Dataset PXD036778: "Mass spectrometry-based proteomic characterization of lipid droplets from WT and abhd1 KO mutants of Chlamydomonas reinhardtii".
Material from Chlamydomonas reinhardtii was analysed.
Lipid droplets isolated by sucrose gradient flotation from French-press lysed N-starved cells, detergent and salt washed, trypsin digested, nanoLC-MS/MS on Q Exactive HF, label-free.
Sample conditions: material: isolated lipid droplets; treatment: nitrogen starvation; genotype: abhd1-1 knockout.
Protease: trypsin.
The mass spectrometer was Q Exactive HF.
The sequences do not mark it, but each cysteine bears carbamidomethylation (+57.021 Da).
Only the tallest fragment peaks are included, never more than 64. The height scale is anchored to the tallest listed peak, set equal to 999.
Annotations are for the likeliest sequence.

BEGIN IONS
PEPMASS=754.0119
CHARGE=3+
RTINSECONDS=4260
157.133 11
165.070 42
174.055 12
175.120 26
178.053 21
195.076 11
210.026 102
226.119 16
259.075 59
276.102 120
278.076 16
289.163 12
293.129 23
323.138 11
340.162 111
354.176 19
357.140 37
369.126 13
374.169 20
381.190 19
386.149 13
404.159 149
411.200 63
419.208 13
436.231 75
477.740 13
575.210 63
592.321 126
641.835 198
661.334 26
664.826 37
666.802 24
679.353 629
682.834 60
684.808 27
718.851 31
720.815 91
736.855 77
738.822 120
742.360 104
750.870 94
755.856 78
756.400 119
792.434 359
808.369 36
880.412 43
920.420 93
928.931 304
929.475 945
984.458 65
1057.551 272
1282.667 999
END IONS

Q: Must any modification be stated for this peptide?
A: Yes, as follows: oxidation on M1 and dioxidation on W8.

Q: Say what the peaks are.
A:
mz,ion
175.120,y1
289.163,y2
436.231,y3
592.321,y5
679.353,y6
792.434,y7
1057.551,y9
1282.667,y11
641.835,y11²⁺
750.870,y12²⁺
880.412,y15²⁺
928.931,y16²⁺
276.102,b2
404.159,b3
419.208,y3-NH3
661.334,y6-H2O
742.360,y12-NH3²⁺
920.420,y16-NH3²⁺
984.458,y17-NH3²⁺
259.075,b2-NH3
340.162,b3-CH4SO
386.149,b3-H2O
226.119,int. QP
354.176,int. QQP
357.140,int. PSGD
575.210,int. PSGDW[+31.9898]

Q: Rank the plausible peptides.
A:
1) M[+15.9949]QQPSGDW[+31.9898]PQQHISGVFNR | 90%

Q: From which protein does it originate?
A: Terpene cyclase/mutase family member (CHLRE_01g011100v5, A0A2K3E5J2), residues 720 to 738.

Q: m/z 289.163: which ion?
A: m/z 289.163 = y2; the last 2 residues (NR), charge 1+.

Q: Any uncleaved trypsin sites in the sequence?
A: No site was missed.

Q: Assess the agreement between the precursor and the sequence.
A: The m/z should be 754.0115 in theory, so the error is +0.5 ppm.